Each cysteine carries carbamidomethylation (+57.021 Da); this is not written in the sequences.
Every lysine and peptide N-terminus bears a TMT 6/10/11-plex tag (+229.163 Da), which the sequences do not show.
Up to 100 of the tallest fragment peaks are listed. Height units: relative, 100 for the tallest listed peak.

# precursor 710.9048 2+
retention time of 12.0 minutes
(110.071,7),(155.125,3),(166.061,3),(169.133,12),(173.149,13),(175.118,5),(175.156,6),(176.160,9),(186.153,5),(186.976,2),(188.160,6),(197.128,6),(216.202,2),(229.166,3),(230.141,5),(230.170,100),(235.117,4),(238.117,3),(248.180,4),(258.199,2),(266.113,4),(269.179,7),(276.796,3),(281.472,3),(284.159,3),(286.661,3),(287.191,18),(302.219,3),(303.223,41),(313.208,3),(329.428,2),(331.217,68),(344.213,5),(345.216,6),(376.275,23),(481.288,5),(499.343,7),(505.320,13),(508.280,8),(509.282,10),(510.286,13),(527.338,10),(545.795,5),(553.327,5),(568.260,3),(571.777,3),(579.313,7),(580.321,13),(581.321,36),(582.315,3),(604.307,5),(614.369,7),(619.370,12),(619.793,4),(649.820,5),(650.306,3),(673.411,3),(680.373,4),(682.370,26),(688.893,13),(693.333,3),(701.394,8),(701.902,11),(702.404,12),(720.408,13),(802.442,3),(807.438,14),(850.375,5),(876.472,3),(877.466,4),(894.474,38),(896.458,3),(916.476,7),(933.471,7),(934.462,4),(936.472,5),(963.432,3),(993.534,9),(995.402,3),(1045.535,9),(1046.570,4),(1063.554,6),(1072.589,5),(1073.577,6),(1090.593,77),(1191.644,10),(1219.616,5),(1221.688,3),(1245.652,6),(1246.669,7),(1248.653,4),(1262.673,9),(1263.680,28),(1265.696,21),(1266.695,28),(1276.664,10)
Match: TPVSSTNEK (0.99)
Modified residues: only the fixed ones
Chemical formula: C55[13C]8H107N13[15N]2O21
Calculated mass: 1419.7975 Da
Error: -1.7 ppm
Share of listed intensity explained: 50%
Backbone bonds with an ion: 8 of 8
Termini: one end was not made by the enzyme
Residues whose order the peaks leave open: none
Annotated peaks:
230.170,whole tag
1090.593,y8
331.217,b1
303.223,a1
894.474,y6
376.275,y1
807.438,y5
505.320,y2
720.408,y4
702.404,parent-18^2 isotope
619.370,y3
701.902,parent-18^2
527.338,b3
993.534,y7
1045.535,b8
701.394,b5
499.343,a3
614.369,b4
1073.577,y8-17
545.795,y8^2
1072.589,y8-18
284.159,internal PVS
876.472,y6-18
802.442,b6
673.411,a5

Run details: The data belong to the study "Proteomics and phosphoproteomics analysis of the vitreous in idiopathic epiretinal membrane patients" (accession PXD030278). The biological material was derived from Homo sapiens. Recorded for this sample: material: vitreous humor. Digestion: trypsin. Spectra from Orbitrap Exploris 480, fragmentation method HCD.